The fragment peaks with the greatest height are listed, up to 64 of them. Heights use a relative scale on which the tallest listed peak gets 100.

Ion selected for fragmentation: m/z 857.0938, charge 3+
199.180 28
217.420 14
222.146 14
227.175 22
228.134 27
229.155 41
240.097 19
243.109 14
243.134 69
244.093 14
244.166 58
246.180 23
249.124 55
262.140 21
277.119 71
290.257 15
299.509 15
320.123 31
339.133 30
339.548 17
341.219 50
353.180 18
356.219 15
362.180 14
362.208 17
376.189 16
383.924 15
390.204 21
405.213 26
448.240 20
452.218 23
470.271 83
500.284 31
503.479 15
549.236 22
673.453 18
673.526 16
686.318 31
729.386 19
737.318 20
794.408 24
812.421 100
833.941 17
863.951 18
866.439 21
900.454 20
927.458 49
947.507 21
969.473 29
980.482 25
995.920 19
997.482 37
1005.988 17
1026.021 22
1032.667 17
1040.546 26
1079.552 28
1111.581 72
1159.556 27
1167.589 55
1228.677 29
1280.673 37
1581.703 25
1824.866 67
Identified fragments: y2 (244.166); y6 (729.386); y7 (866.439); y8 (980.482); y9 (1079.552); y16 (1824.866); y17++ (969.473); y18++ (1026.021); b2 (277.119); b3 (390.204); a2 (249.124); a3 (362.208); internal IEL (356.219)
Plausible peptides:
1. FEIELLSLDDDSIVNHEQDLPK [highly likely]
Modified residues: none
Chemical formula: C113H177N27O41
Calculated monoisotopic mass: 2568.2595 Da
Error: +0.0 ppm
Share of listed intensity explained: 24%
Bonds covered: 10 of 21
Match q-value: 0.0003
Protein match: Mediator of RNA polymerase II transcription subunit 17 (SRB4, P32569)
Taxon: Saccharomyces cerevisiae
Residues the ladder does not order: F1-E2, S7-I13, E17-L20, P21-K22

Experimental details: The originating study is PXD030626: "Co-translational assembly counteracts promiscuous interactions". Derived from Saccharomyces cerevisiae. Sample details: material: affinity pull-down eluate. Proteolysis: trypsin. Spectra from Orbitrap Fusion Lumos. Charge deconvolution was applied to those fragments whose charge was readable.